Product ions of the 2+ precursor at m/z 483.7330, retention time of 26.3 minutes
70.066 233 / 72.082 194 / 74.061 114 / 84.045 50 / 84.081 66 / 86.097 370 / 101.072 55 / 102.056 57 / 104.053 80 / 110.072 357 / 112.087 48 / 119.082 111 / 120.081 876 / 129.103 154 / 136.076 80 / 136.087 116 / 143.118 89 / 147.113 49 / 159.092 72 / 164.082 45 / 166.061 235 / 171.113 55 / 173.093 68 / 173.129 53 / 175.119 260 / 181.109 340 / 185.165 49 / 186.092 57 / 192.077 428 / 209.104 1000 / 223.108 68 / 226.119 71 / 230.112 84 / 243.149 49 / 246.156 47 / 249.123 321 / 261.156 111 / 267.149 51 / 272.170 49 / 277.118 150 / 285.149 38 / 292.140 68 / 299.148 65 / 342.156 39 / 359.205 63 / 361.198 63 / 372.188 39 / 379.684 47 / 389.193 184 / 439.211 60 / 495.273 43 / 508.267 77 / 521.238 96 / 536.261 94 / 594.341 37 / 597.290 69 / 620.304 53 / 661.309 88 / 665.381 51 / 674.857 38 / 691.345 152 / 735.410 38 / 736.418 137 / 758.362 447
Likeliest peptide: AHPPGHFFG (0.99)
Modified residues: none
Elemental formula: C47H59N13O10
Calculated mass: 965.4508 Da
Share of listed intensity explained: 46%
Cleavages seen: 4 of 8
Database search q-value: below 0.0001
Source protein: Trehalase (FRAAL4527, Q0RH64)
Taxon: Frankia alni
Precursor neutral mass: 965.451 Da
Order not fixed by the main ion series: A1-H2, P4-H6, F8-G9
Matched peaks:
70.066 233 = immonium P / 72.082 194 = n/a / 74.061 114 = n/a / 84.045 50 = n/a / 84.081 66 = n/a / 86.097 370 = n/a / 101.072 55 = n/a / 102.056 57 = n/a / 104.053 80 = n/a / 110.072 357 = immonium H / 112.087 48 = n/a / 119.082 111 = n/a / 120.081 876 = immonium F / 129.103 154 = n/a / 136.076 80 = n/a / 136.087 116 = n/a / 143.118 89 = n/a / 147.113 49 = n/a / 159.092 72 = n/a / 164.082 45 = n/a / 166.061 235 = n/a / 171.113 55 = n/a / 173.093 68 = n/a / 173.129 53 = n/a / 175.119 260 = n/a / 181.109 340 = a2 / 185.165 49 = n/a / 186.092 57 = n/a / 192.077 428 = n/a / 209.104 1000 = b2 / 223.108 68 = y2 / 226.119 71 = n/a / 230.112 84 = n/a / 243.149 49 = n/a / 246.156 47 = n/a / 249.123 321 = n/a / 261.156 111 = n/a / 267.149 51 = n/a / 272.170 49 = n/a / 277.118 150 = n/a / 285.149 38 = n/a / 292.140 68 = int(PGH) / 299.148 65 = b6(2+) / 342.156 39 = int(GHF) / 359.205 63 = n/a / 361.198 63 = n/a / 372.188 39 = n/a / 379.684 47 = y7(2+) / 389.193 184 = int(HPPG) / 439.211 60 = int(PGHF) / 495.273 43 = n/a / 508.267 77 = n/a / 521.238 96 = n/a / 536.261 94 = int(PPGHF) / 594.341 37 = n/a / 597.290 69 = b6 / 620.304 53 = n/a / 661.309 88 = y6 / 665.381 51 = n/a / 674.857 38 = n/a / 691.345 152 = n/a / 735.410 38 = n/a / 736.418 137 = n/a / 758.362 447 = y7

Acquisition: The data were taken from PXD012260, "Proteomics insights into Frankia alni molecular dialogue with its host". Source species: Frankia alni ACN14a. Experimental condition: strain: ACN14a. Digested with trypsin. Spectrometer: Q Exactive.